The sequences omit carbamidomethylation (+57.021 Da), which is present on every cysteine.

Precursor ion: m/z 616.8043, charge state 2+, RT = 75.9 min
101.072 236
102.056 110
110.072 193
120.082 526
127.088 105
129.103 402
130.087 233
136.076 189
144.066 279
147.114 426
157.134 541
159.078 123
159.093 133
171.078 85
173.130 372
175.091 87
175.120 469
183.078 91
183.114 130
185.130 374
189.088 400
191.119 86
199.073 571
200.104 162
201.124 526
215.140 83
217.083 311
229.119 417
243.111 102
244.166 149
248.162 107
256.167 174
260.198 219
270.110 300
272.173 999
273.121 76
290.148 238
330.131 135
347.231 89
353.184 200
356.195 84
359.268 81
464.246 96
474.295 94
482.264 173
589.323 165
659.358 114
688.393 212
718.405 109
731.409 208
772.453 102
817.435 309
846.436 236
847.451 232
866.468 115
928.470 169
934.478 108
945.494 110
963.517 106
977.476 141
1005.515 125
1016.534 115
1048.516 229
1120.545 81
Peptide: DTAQEVDDVLK, confident
PTMs: none; Elemental formula: C51H85N13O22; Calculated monoisotopic mass: 1231.5932 Da; Matched intensity: 34%; Source protein: Glucose-6-phosphate isomerase (PGI1, P83780); Protein positions: 121-131; Observed mass: 1231.594 Da; Residues whose order the peaks leave open: D1-T2
Identified fragments: 199.07 = b2-H2O | 147.11 = y1 | 129.10 = y1-H2O | 189.09 = a2 | 217.08 = b2 | 817.44 = y7 | 270.11 = b3-H2O | 101.07 = immonium Q | 130.09 = y1-NH3 | 260.20 = y2 | 688.39 = y6 | 928.47 = y8-NH3 | 589.32 = y5 | 330.13 = VDD internal | 1016.53 = y9 | 102.06 = immonium E | 945.49 = y8 | 464.25 = y8-H2O++ | 474.30 = y4 | 359.27 = y3
Likely co-fragmented peptide: LDASEIEEVTK (2+, m/z 617.32): 229.12 = b2 | 248.16 = y2 | 347.23 = y3 | 718.41 = y6 | 847.45 = y7 | 934.48 = y8 | 1005.52 = y9 | 1120.55 = y10

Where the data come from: The analysed material came from Candida albicans. Sample details: material: isolated mitochondria; extract: FASP trypsin digest. Proteins were proteolysed with trypsin. The peptide ions were fragmented by HCD; the mass spectrometer was LTQ Orbitrap Elite.